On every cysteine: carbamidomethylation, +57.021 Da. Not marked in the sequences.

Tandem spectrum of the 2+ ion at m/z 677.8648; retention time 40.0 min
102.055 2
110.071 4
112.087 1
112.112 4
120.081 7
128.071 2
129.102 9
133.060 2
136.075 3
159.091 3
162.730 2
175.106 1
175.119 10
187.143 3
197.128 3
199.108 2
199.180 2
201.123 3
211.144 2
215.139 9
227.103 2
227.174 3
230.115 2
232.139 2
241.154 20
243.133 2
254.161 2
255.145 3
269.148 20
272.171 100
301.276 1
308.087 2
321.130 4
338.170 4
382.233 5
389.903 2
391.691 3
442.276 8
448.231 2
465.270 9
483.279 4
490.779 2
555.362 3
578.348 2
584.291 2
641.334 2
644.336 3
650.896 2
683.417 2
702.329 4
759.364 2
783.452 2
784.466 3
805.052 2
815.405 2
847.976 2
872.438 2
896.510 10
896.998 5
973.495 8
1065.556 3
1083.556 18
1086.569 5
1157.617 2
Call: (+26)-ELLTLDEKDPR
ID confidence: highly likely
Modified residues: an acetaldehyde adduct on the N-terminus
Theoretical neutral mass: 1353.7140 Da
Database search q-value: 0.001
Protein match: Small ribosomal subunit protein uS4 (RPS9, P46781)
Position in protein: 59-69
Peak assignments:
- E immonium, 102.055
- R-17 immonium, 112.087
- a1, 128.071
- y1, 175.119
- internal LT-28, 187.143
- internal LT-18, 197.128
- internal LL-28, 199.180
- internal LT, 215.139
- internal LL, 227.174
- a2, 241.154
- y2-18, 254.161
- y2-17, 255.145
- b2, 269.148
- y2, 272.171
- b3, 382.233
- b4-18, 465.270
- b4, 483.279
- b5-18, 578.348
- y5, 644.336
- y6, 759.364
- y7, 872.438
- y8, 973.495
- b9-18, 1065.556
- b9, 1083.556
- y9, 1086.569

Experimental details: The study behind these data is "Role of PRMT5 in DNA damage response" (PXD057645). This one is from Homo sapiens. Sample details: treatment: untreated. Proteins were cut into peptides with trypsin. Fragment spectra were generated by HCD and measured on Orbitrap Exploris 240.